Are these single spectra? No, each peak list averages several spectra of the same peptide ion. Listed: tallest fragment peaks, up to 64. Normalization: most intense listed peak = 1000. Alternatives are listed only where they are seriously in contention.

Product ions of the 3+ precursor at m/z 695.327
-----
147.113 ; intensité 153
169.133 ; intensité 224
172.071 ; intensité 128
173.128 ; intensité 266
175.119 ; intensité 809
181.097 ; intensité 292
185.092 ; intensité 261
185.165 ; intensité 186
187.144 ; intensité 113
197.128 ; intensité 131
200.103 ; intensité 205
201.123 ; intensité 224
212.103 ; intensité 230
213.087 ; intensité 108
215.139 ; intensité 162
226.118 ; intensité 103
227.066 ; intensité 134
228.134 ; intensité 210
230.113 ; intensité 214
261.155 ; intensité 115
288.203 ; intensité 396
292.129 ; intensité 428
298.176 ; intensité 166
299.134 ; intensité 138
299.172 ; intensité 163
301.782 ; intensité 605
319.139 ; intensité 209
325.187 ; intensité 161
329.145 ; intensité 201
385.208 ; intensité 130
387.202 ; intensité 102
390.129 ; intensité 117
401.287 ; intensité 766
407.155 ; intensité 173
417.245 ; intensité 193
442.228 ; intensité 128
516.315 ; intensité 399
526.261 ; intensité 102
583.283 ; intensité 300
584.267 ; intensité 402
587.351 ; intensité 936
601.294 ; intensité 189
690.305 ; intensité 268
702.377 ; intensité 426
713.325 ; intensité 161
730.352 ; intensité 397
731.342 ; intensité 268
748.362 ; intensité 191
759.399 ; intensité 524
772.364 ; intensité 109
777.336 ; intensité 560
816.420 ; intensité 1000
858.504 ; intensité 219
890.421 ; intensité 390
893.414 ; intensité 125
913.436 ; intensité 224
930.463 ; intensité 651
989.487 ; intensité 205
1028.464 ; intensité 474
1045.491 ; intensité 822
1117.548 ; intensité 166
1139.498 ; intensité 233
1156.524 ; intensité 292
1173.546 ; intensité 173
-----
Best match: QTSLNGFYQDNGGDADLLR
ID confidence: very strong, 99%
Calculated monoisotopic mass: 2082.9607 Da
Matched intensity: 66%
Backbone bonds with an ion: 14 of 18
From protein: Cell division protein ZapD (zapD, P36680)
Protein positions: 184-202
Protein's organism: Escherichia coli
Fragment matches: NG internal (172.071) | SL-CO internal (173.128) | y1 (175.119) | SL internal (201.123) | b2-H2O (212.103) | b2-NH3 (213.087) | LN internal (228.134) | b2 (230.113) | y2 (288.203) | YQ internal (292.129) | b3-H2O (299.134) | NGF internal (319.139) | y3 (401.287) | YQD internal (407.155) | y4 (516.315) | b5-H2O (526.261) | b6-H2O (583.283) | b6-NH3 (584.267) | y5 (587.351) | b6 (601.294) | y6 (702.377) | b7-H2O (730.352) | b7-NH3 (731.342) | b7 (748.362) | y7 (759.399) | y8 (816.420) | b8-H2O (893.414) | y9-NH3 (913.436) | y9 (930.463) | y10-NH3 (1028.464) | y10 (1045.491) | y11-NH3 (1156.524) | y11 (1173.546)

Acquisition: Organism: Escherichia coli. These are HCD spectra.